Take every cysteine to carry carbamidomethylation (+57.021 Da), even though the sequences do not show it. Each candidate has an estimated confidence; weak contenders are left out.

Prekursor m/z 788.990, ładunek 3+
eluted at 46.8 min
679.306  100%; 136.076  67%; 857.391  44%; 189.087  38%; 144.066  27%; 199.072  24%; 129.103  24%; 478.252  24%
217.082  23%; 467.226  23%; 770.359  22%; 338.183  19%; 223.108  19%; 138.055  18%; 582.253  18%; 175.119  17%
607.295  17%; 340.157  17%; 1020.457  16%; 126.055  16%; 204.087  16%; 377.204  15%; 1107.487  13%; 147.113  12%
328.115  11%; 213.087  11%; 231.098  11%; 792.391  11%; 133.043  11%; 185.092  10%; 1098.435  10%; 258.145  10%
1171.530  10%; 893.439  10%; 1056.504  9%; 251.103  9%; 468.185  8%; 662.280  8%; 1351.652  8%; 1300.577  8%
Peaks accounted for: y(1) +K = 147.11, y(3) +TE = 377.20, y(4) +T = 478.25, y(5) +E = 607.30, y(6) +Y = 770.36, y(7) +S = 857.39, y(8) +Y = 1020.46, y(9) +S = 1107.49, b(2) +DT = 217.08, b(11) = 1098.44, y(1)-18 = 129.10, y(2)-18 = 258.15, b(2)-18 = 199.07, b(3)-18 = 328.12, a(2) = 189.09, internal TE-18 = 213.09, internal SY-28 = 223.11, internal TE = 231.10, internal SY = 251.10, C(cam) immonium = 133.04, Y immonium = 136.08
Likeliest peptide: DTEDGGHTLGDCSYSYETTEK (99%)
Mods: only the fixed ones; Formula: C96H141N25O43S; Theoretical neutral mass: 2363.9336 Da; Organism: Mus musculus; Observed mass: 2363.948 Da; Stretches of unproven order: D1-T2, E3-D11, T19-E20

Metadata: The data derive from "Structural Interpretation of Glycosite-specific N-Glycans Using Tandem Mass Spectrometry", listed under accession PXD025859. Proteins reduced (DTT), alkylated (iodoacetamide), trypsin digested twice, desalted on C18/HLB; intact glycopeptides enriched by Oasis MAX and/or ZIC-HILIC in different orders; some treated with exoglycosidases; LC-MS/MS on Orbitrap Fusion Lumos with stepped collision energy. Experimental condition: organism: Mus musculus; material: brain; treatment: sialidase. Digestion of the proteins employed trypsin. Acquired on Orbitrap Fusion Lumos with HCD.